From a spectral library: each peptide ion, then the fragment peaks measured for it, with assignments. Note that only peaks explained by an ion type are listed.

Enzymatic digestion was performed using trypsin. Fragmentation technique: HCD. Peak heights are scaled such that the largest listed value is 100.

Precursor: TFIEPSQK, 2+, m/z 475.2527
120.081	53	imm(F)
129.103	100	y1-H2O
130.087	45	y1-NH3
147.113	65	y1
221.129	87	a2
249.125	24	b2
257.162	7	y2-H2O
258.145	12	y2-NH3
275.173	9	y2
362.208	10	b3
459.258	48	y4
701.388	18	y6
Probability correct: 0.99

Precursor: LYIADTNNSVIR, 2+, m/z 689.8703
112.087	3	imm(R-NH3)
136.076	88	imm(Y)
157.134	15	int(IA-CO)
158.093	6	y1-NH3
159.077	3	int(AD-CO)
175.120	31	y1
185.129	12	int(IA)
187.072	3	int(AD)
202.083	3	int(NS)
216.098	3	int(TN)
249.161	100	a2
277.156	65	b2
288.204	4	y2
300.157	6	int(IAD)
387.272	3	y3
390.240	6	b3
474.303	5	y4
588.354	4	y5
702.396	10	y6
803.441	35	y7
900.461	3	y8-H2O
901.448	5	y8-NH3
905.434	3	b8
918.469	44	y8
971.490	8	y9-H2O
989.505	85	y9
1084.585	2	y10-H2O
1102.590	47	y10
1265.651	5	y11
Probability correct: 0.99